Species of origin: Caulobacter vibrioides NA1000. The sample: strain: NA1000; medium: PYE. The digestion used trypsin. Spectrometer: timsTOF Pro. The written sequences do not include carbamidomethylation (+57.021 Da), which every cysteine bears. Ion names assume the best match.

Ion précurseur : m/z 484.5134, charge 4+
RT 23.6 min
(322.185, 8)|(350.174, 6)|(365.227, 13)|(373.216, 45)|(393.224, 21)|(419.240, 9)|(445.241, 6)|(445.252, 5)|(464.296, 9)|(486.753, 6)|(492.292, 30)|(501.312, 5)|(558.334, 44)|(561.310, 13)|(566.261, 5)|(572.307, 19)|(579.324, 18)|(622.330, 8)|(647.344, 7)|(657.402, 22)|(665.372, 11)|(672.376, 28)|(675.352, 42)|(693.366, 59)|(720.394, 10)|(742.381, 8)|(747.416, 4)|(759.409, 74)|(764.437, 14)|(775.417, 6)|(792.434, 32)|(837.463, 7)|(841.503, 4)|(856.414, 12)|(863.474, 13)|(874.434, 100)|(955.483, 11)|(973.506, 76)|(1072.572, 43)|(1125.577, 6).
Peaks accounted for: y8 (874.434), y9 (973.506), y7 (759.409), b7 (693.366), y3 (373.216), y5 (558.334), y10 (1072.572), b7-H2O (675.352), b8 (792.434), b5 (492.292), y6 (672.376), b4 (393.224), y11 2+ (572.307), b6 (579.324), a8 (764.437), b9 (863.474), a4 (365.227), b6-H2O (561.310), a7 (665.372), a5 (464.296), y7-NH3 (742.381), int ALH (322.185), y4 (501.312)
Candidate: AALHVSNVAVVDSNGKPTR, 0.99
Calculated monoisotopic mass: 1934.0334 Da; Backbone bonds with an ion: 13 of 18; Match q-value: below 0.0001; From protein: Large ribosomal subunit protein uL24 (rplX, B8H4E5); Position in protein: 63-81; Observed mass: 1934.024 Da; Peptide ends: one end was not made by the enzyme; Stretches of unproven order: A1-H4, P17-R19